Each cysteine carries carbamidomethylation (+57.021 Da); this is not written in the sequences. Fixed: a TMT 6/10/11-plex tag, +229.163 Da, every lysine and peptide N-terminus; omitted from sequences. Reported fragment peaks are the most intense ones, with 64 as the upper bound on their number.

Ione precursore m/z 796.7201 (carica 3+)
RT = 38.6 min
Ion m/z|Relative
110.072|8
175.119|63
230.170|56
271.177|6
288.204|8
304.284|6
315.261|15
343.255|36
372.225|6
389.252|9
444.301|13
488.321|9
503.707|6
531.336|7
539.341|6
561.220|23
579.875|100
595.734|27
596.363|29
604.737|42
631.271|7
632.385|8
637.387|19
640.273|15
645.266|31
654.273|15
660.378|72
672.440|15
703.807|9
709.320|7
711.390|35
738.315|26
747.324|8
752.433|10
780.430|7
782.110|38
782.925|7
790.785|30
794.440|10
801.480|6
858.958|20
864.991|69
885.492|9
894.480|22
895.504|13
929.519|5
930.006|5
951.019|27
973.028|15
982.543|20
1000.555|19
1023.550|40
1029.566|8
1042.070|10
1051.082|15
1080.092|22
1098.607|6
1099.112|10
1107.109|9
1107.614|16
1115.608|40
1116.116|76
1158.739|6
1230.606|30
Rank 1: FDGCHCDSVVSLAN[+0.9840]GYK
Estimated probability: 99%
Lower-ranked matches: none
PTMs: deamidation on N14
Chemical formula: C97[13C]8H160N24[15N]2O33S2
Monoisotopic mass: 2387.1292 Da
Precursor error: +3.9 ppm
Explained intensity: 26%
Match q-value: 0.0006
Source protein: Alpha-galactosidase (Gla, A0ABK0LNX9)
Taxon: Rattus norvegicus
Measured neutral mass: 2387.138 Da
Order not fixed by the main ion series: F1-C4, H5-C6, L12-A13, Y16-K17
Matched peaks: y2 = 539.34; y3 = 596.36; y4 = 711.39; y6 = 895.50; y7 = 982.54; b4 = 709.32; b6^2 = 503.71; b7^2 = 561.22; b8^2 = 604.74; b9^2 = 654.27; b10^2 = 703.81; b11^2 = 747.32; b8-H2O^2 = 595.73; b9-H2O^2 = 645.27; b11-H2O^2 = 738.32; imm(H) = 110.07; cleaved tag = 230.17

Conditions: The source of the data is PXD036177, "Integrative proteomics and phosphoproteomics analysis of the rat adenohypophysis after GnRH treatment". The sample under study is from Rattus norvegicus. Conditions of this sample: material: adenohypophysis; multiplexed conditions: negative control and GnRH (gonadorelin) treated. Enzyme: trypsin. Acquisition: HCD on Q Exactive HF.